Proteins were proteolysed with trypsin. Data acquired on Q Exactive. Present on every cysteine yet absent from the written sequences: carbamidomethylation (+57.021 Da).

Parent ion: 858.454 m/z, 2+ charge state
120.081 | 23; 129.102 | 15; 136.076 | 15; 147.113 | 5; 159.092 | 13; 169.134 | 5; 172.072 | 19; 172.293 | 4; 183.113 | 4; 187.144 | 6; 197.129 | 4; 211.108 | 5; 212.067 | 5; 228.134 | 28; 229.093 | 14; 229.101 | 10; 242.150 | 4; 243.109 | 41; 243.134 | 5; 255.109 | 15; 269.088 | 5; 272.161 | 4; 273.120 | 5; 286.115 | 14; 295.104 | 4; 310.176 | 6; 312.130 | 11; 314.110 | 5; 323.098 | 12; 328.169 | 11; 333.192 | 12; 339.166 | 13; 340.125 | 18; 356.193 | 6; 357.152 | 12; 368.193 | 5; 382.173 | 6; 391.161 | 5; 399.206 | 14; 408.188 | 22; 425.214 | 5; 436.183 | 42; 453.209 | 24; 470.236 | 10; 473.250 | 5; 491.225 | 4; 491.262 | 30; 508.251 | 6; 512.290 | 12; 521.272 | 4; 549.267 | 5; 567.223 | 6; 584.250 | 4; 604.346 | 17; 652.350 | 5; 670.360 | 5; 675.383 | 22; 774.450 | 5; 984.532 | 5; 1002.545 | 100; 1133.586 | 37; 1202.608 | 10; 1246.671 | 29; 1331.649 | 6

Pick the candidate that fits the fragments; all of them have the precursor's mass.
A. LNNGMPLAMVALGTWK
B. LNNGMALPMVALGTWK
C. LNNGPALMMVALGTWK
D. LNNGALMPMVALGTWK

D, LNNGALMPMVALGTWK. Counting the matched b and y ions gives 8 for A, 9 for B, 8 for C and 11 for D.

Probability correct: 0.99
Fragment annotation: y1-18 129.10, y1 147.11, imm. W 159.09, NG internal 172.07, b2-17 211.11, b2 228.13, NN internal 229.09, MP internal 229.10, GAL internal 242.15, NGA internal 243.11, LGT internal 272.16, NNG internal 286.12, PMV internal 328.17, y2 333.19, NGAL internal 356.19, NNGA internal 357.15, b4-17 382.17, PMVA internal 399.21, b5-17 453.21, b5 470.24, y4-18 473.25, y4 491.26, PMVAL internal 512.29, y5 604.35, y6 675.38, y7 774.45, y9-18 984.53, y9 1002.55, y10 1133.59, y11 1246.67